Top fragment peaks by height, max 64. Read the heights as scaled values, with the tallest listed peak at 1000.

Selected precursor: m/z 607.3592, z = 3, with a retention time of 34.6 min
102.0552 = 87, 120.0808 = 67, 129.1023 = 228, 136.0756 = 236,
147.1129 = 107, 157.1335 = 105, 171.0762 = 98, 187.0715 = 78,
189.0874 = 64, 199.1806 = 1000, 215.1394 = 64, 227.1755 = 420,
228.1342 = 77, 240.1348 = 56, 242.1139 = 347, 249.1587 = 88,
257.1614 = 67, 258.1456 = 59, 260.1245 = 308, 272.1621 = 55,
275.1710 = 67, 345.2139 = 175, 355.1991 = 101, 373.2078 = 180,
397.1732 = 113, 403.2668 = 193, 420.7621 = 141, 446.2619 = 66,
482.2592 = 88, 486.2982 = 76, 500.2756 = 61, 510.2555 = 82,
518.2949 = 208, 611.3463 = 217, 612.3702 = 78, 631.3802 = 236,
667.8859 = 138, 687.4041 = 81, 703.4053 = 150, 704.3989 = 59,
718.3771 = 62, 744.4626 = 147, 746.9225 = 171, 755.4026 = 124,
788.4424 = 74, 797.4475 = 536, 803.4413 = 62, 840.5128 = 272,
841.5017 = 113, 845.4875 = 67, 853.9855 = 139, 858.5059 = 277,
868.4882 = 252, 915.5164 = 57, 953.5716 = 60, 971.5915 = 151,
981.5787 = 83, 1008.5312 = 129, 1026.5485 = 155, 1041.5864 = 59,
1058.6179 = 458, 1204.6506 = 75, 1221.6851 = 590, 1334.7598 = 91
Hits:
1. ILTSAIYSLNIIDKQK, 99%
Modified residues: none
Monoisotopic mass: 1819.0455 Da
Mass error: +5.6 ppm
Explained intensity: 72%
Backbone bonds with an ion: 15 of 15
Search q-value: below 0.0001
Protein match: Outer membrane protein (Celly_0228, F0RH25)
Ion assignments: 199.18: a2 | 1221.69: y10 | 797.45: y14^2 | 1058.62: y9 | 227.18: b2 | 242.11: internal TSA-18 | 260.12: internal TSA | 858.51: y7 | 136.08: immonium Y | 631.38: y5 | 129.10: y1-18 | 611.35: y10^2 | 518.29: y4 | 403.27: y3 | 373.21: internal LTSA | 746.92: y13^2 | 971.59: y8 | 703.41: y12^2 | 744.46: y6 | 853.99: y15^2 | 667.89: y11^2 | 147.11: y1 | 171.08: internal TS-18 | 1334.76: y11 | 228.13: internal LN | 486.30: b5 | 1204.65: y10-17 | 788.44: y14-18^2 | 257.16: y2-18 | 275.17: y2 | 215.14: internal LT | 189.09: internal TS | 953.57: y8-18 | 258.15: y2-17 | 1041.59: y9-17 | 272.16: internal SAI
Looks chimeric with: EGLDLLQKEIG, 2+, precursor 607.84. Ions: 187.07: b2 | 446.26: y4 | 687.40: y6 | 915.52: y8 | 1026.55: b9

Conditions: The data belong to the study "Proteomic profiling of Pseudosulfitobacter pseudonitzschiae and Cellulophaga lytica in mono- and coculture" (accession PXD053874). Species in the dataset: Cellulophaga lytica and Pseudosulfitobacter pseudonitzschiae. Sample conditions: material: cells from agar colonies; medium: RMAR agar (1.2% agar). For digestion, trypsin was used. Mass spectrometer Orbitrap Exploris 480, fragmentation HCD.